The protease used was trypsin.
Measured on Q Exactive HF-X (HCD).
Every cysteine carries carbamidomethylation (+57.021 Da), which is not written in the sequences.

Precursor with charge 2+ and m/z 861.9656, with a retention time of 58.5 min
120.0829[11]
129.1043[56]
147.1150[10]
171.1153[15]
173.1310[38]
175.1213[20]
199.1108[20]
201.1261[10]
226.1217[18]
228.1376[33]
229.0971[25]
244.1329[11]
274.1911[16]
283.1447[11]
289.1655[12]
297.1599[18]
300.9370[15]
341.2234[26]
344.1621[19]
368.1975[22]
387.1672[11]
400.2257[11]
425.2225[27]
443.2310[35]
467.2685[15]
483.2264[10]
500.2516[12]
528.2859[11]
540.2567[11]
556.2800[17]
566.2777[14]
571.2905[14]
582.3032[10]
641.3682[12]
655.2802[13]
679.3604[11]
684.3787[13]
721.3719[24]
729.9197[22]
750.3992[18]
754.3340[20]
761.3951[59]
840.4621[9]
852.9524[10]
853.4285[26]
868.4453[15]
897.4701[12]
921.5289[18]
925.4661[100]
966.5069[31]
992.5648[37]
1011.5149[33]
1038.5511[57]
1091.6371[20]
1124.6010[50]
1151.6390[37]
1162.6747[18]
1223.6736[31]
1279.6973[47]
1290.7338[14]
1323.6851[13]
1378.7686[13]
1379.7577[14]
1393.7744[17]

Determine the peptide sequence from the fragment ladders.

Precursor m/z = 861.9656, charge = 2+, neutral mass = 1721.917 Da.

y ions in order from the C-terminus, measured from water plus a proton (19.018):
y1 175.1213: +156.1035 = R
y 289.1655: +114.0442 = a mass that would fit N, or G + G
y 566.2777: +277.1122 = possibly N + Y
y 679.3604: +113.0827 = L/I
y 750.3992: +71.0388 = A
y 897.4701: +147.0709 = F
y 1011.5149: +114.0448 = N
y 1124.6010: +113.0861 = L/I
y 1223.6736: +99.0726 = V
y 1393.7744: +170.1008 = possibly A + V, or G + L/I
Delta (MH+ - last y): 329.15 = a gap (residues unknown)

b ions: N-terminus first, starting mass one proton (1.007):
b2 229.0971: +228.0898 = possibly M + P, or N + N
b4 387.1672: +158.0701 = possibly A + S, or G + T
b5 500.2516: +113.0844 = L/I

b 229.0971 plus y 1393.7744 differs from the neutral mass plus two protons by 101.06 = T
b 387.1672 plus y 1393.7744 differs from the neutral mass plus two protons by 57.01 = G

Reading, N- to C-terminus: <gap 228.0898>TGLVLNFAL<gap 277.1122><gap 114.0442>R (unresolved stretches are given as masses). Read L as L or I.

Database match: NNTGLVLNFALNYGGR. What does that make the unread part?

228.0898 Da is NN, whose residues add up to 228.086.
277.1122 Da is NY, whose residues add up to 277.106.
114.0442 Da is GG, whose residues add up to 114.043.
The whole peptide comes to 1721.885 Da, against 1721.917 measured.

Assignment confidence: firm
Peak labels:
120.0829: imm(F)
175.1213: y1
229.0971: b2
289.1655: y3
387.1672: b4
483.2264: b5-NH3
500.2516: b5
566.2777: y5
679.3604: y6
750.3992: y7
852.9524: parent-H2O++
897.4701: y8
1011.5149: y9
1124.6010: y10
1223.6736: y11
1393.7744: y13
Looks chimeric with: SLPTGSNVLVVDDFMK, 2+, precursor 861.45. Ions: y1 147.1150, b2 201.1261, y4 540.2567, y5 655.2802, y7 853.4285, y8 966.5069, y12 1323.6851